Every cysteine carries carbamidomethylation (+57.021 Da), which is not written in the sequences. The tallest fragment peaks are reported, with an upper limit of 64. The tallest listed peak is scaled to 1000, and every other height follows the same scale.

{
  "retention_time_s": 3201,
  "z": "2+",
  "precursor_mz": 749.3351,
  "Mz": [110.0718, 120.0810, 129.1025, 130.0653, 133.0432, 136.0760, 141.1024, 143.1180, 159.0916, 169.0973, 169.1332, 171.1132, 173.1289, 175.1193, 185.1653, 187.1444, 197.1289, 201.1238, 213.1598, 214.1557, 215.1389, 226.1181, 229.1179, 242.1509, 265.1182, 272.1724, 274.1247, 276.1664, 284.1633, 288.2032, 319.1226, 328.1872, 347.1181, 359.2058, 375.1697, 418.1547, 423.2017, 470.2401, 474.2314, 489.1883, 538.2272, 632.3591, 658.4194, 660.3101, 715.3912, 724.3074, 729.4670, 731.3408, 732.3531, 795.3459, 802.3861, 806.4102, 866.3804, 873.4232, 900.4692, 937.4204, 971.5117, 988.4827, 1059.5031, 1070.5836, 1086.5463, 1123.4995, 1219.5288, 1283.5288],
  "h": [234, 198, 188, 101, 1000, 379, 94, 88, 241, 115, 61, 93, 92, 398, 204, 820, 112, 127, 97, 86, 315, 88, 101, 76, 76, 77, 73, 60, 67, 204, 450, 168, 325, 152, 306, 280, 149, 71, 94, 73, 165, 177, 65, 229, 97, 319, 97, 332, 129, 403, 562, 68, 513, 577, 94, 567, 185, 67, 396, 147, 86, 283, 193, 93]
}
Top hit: TLCWAAAWDM[Oxidation]TR, probability 99%
Chemical formula: C65H96N18O19S2 | Theoretical neutral mass: 1496.6541 Da | Error: +1.1 ppm | Backbone bonds with an ion: 10 of 11 | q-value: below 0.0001 | Taxon: Frankia alni | Precursor neutral mass: 1496.656 Da
Ion assignments: 133.04 (immonium C(cam)), 159.09 (immonium W), 175.12 (y1), 187.14 (a2), 197.13 (b2-18), 215.14 (b2), 276.17 (y2), 359.21 (y3-64), 375.17 (b3), 418.15 (CWA internal), 423.20 (y3), 474.23 (y4-64), 489.19 (CWAA internal), 538.23 (y4), 660.31 (y5-64), 724.31 (y5), 795.35 (y6), 802.39 (y7-64), 866.38 (y7), 873.42 (y8-64), 937.42 (y8), 1059.50 (y9-64), 1123.50 (y9), 1219.53 (y10-64), 1283.53 (y10)
Likely also present: LDVVVANAGICIPR [z=2] - 229.12 (b2), 272.17 (y2), 328.19 (b3), 715.39 (y6), 900.47 (y8), 971.51 (y9), 1070.58 (y10)

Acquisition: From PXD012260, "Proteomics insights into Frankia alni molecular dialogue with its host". The biological material was derived from Frankia alni ACN14a. Conditions of this sample: strain: ACN14a. The peptides come from proteins digested with trypsin. The experiment used Q Exactive as its mass spectrometer.